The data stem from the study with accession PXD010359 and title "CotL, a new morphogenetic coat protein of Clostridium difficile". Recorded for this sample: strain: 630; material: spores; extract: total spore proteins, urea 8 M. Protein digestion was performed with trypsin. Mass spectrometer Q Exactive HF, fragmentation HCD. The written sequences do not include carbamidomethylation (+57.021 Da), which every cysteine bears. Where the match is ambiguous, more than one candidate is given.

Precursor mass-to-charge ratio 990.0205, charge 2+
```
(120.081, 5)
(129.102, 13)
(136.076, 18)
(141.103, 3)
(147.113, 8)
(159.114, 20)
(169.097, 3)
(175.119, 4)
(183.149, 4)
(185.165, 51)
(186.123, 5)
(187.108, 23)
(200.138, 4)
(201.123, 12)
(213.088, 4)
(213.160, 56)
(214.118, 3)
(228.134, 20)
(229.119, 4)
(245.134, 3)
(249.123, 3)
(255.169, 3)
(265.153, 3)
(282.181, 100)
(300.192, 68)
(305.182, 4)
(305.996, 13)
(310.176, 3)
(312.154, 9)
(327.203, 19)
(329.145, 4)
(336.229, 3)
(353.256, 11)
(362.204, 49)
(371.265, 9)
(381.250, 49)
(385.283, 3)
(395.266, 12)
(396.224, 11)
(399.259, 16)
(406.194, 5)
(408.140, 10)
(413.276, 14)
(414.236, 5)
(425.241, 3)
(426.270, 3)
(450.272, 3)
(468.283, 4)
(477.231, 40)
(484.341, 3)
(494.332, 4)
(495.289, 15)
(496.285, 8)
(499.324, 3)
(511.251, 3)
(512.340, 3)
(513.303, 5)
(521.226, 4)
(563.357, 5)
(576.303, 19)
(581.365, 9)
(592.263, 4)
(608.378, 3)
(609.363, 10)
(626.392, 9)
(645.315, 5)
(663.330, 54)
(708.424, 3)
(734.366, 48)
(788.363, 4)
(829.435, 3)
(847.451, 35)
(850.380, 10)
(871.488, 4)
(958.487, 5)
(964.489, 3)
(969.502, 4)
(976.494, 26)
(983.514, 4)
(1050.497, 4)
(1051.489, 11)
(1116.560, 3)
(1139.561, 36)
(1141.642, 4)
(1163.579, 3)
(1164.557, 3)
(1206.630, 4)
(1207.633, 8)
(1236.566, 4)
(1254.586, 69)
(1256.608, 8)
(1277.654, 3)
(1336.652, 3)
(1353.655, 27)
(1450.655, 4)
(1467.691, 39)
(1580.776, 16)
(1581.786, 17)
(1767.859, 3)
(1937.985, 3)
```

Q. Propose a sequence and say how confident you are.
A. {"VLSVLNVDYELASVDGGTK": 0.99}

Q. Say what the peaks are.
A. 129.102 y1-H2O, 136.076 immonium Y, 147.113 y1, 159.114 int SV-CO, 169.097 int SV-H2O, 185.165 a2, 186.123 int NV-CO, 187.108 int SV, 200.138 int LN-CO, 201.123 int LS, 213.160 b2, 214.118 int NV, 228.134 int LN, 282.181 b3-H2O, 300.192 b3, 305.182 y3, 327.203 int VLN, 329.145 int NVD, 362.204 y4, 371.265 a4, 381.250 b4-H2O, 399.259 b4, 406.194 int YEL, 408.140 int DYE, 413.276 int LSVL, 414.236 int SVLN, 426.270 int VLNV, 477.231 y5, 494.332 b5-H2O, 512.340 b5, 521.226 int DYEL, 576.303 y6, 608.378 b6-H2O, 609.363 b6-NH3, 626.392 b6, 645.315 y7-H2O, 663.330 y7, 708.424 b7-NH3, 734.366 y8, 829.435 y9-H2O, 847.451 y9, 958.487 y10-H2O, 976.494 y10, 1139.561 y11, 1236.566 y12-H2O, 1254.586 y12, 1353.655 y13, 1467.691 y14, 1580.776 y15, 1581.786 y15 iso1